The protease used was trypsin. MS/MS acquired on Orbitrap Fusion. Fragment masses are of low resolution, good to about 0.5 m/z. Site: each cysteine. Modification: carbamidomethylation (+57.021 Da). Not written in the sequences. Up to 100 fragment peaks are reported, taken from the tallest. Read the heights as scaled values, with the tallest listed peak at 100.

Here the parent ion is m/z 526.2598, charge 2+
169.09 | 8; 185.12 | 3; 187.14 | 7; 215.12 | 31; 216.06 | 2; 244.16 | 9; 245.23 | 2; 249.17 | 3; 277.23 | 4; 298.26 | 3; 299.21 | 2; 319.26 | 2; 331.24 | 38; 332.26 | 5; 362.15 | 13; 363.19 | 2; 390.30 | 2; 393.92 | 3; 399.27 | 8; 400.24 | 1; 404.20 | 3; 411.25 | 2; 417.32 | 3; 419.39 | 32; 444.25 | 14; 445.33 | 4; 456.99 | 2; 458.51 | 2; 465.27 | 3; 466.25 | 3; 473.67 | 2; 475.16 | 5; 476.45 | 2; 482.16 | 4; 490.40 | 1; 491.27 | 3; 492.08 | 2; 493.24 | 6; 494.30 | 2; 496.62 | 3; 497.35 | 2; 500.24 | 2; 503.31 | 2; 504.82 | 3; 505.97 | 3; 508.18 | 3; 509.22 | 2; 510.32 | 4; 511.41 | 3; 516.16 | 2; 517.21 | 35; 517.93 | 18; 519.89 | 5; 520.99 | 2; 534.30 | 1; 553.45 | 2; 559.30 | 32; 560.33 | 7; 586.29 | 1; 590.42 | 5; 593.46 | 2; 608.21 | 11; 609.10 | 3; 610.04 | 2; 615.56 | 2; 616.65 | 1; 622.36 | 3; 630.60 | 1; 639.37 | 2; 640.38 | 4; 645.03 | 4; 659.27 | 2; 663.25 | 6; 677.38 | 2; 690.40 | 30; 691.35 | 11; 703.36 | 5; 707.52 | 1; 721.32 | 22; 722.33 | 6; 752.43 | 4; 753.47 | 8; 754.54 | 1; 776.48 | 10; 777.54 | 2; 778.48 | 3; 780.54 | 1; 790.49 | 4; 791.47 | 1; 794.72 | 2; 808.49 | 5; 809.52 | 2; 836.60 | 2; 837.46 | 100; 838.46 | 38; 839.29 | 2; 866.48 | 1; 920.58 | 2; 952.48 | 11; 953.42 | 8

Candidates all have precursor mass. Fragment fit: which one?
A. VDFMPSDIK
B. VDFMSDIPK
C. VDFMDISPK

VDFMDISPK, option C.

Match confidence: 99%
Peaks accounted for: 837.46 (y7); 331.24 (y3); 838.46 (y7 isotope); 517.21 (precursor-H2O 2+); 559.30 (y5); 419.39 (y7 2+); 215.12 (b2); 690.40 (y6); 721.32 (b6); 444.25 (y4); 362.15 (b3); 691.35 (y6 isotope); 952.48 (y8); 608.21 (b5); 244.16 (y2); 953.42 (y8 isotope); 560.33 (y5 isotope); 187.14 (a2); 722.33 (b6 isotope); 493.24 (b4); 808.49 (b7); 475.16 (b4-H2O); 703.36 (b6-H2O); 445.33 (y4 isotope); 609.10 (b5 isotope); 465.27 (a4); 363.19 (b3 isotope); 494.30 (b4 isotope); 809.52 (b7 isotope)